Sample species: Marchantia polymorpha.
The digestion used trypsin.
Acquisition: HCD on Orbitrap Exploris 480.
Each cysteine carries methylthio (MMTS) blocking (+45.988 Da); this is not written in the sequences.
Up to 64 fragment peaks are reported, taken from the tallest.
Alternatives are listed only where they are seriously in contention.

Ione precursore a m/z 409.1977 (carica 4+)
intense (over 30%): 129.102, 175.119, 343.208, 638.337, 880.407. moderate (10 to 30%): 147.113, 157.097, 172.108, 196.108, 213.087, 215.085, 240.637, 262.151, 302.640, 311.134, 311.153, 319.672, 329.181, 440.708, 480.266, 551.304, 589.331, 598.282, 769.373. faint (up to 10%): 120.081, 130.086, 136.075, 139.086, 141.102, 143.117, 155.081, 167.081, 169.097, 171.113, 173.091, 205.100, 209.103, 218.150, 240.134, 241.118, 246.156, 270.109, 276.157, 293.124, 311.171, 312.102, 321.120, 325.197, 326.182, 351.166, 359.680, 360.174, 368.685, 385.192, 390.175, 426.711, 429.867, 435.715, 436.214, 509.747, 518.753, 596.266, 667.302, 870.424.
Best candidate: KEAPDGS[-18.0106]PTMSAHPAR
Estimated confidence: 75%
Other contenders: KEAPDGSPT[-18.0106]MSAHPAR [10%]
The doubt is over which residue is modified.
Organism: Marchantia polymorpha
Precursor neutral mass: 1632.762 Da
Fragment assignments (best match): [(175.12, "y(1)"), (246.16, "y(2)"), (343.21, "y(3)"), (172.11, "y(3)^2+"), (480.27, "y(4)"), (240.64, "y(4)^2+"), (551.30, "y(5)"), (276.16, "y(5)^2+"), (638.34, "y(6)"), (319.67, "y(6)^2+"), (769.37, "y(7)"), (385.19, "y(7)^2+"), (870.42, "y(8)"), (435.72, "y(8)^2+"), (518.75, "y(10)^2+"), (329.18, "b(3)"), (598.28, "b(6)"), (667.30, "b(7)"), (325.20, "y(3)-H2O"), (326.18, "y(3)-NH3"), (426.71, "y(8)-H2O^2+"), (509.75, "y(10)-H2O^2+"), (596.27, "y(12)-NH3^2+"), (240.13, "b(2)-H2O"), (241.12, "b(2)-NH3"), (311.17, "b(3)-H2O"), (139.09, "S[-18.0106]P-CO internal"), (141.10, "AP-CO internal"), (167.08, "S[-18.0106]P internal"), (169.10, "AP internal"), (209.10, "AH internal"), (213.09, "PD internal"), (270.11, "PDG internal")]